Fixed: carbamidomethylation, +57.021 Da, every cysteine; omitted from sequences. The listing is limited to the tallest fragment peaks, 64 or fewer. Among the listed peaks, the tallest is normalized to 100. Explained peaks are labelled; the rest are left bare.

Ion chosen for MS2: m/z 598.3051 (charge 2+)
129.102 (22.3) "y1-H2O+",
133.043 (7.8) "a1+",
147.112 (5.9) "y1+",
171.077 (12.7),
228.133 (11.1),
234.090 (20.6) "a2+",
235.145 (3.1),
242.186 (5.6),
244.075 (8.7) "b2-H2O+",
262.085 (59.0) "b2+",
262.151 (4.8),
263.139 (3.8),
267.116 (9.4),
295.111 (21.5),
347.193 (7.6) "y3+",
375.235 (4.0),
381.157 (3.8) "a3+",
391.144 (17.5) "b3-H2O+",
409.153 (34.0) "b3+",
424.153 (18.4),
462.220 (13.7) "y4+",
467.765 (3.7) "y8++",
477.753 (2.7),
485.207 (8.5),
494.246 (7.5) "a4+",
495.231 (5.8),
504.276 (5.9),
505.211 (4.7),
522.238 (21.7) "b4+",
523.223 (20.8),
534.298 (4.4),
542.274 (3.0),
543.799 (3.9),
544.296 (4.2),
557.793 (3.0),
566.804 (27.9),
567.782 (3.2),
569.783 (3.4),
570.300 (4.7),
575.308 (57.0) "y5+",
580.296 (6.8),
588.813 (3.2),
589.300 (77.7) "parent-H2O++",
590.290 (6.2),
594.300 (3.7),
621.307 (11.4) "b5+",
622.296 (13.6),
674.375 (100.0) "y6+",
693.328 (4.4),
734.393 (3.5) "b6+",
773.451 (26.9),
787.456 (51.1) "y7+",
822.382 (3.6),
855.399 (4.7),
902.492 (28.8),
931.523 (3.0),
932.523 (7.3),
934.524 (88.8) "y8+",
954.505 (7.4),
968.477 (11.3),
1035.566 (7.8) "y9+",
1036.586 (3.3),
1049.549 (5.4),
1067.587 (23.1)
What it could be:
1. CTFIVLDAEK (confident)
Calculated mass: 1194.5955 Da; Share of listed intensity explained: 63%; Observed mass: 1194.596 Da; Stretches of unproven order: A8-E9

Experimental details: Sample conditions: run type: standard. Ion dissociation was performed by HCD. These are synthetic peptides, not a digest.